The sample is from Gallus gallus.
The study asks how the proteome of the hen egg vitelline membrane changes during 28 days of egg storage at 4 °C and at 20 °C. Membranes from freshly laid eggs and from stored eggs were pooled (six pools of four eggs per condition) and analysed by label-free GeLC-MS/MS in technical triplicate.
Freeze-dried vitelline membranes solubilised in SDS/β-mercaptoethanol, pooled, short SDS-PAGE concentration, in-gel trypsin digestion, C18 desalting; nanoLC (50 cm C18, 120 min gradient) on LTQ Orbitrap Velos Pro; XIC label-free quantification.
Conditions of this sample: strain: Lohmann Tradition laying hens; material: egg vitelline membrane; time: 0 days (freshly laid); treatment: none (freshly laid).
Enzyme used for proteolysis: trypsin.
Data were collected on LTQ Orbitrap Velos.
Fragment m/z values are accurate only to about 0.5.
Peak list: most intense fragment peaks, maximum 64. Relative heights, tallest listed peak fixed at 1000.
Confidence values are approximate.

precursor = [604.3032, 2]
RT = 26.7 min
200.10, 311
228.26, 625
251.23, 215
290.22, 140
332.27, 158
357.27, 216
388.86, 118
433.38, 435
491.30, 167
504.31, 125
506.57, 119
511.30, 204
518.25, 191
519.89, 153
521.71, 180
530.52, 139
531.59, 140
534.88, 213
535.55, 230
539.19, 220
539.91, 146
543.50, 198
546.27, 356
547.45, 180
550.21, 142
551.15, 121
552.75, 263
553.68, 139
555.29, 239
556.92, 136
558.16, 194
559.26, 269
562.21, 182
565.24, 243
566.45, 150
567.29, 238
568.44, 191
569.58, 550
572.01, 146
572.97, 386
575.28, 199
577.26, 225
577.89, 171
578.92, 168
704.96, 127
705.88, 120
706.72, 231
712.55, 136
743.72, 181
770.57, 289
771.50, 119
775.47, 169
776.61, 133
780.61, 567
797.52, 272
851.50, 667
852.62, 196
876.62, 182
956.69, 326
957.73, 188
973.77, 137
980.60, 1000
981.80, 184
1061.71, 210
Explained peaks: 332.27 y3 +NAK | 433.38 y4 +T | 546.27 y5 +I | 780.61 y7 +SM(ox) | 851.50 y8 +A | 980.60 y9 +E | 228.26 b2 +NL | 357.27 b3 +E | 775.47 b7 | 876.62 b8 +T | 1061.71 b10 +NA | 200.10 a2 or y2-H2O | 852.62 y8 M+1
Sequence: NLEASM(ox)ITNAK
Confidence in the match: 0.99
Alternatives: none
PTMs: oxidation on M6 | Monoisotopic mass: 1206.5914 Da | Explained intensity: 34% | Neutral mass: 1206.592 Da | Stretches of unproven order: N1-L2, S5-M6, N9-A10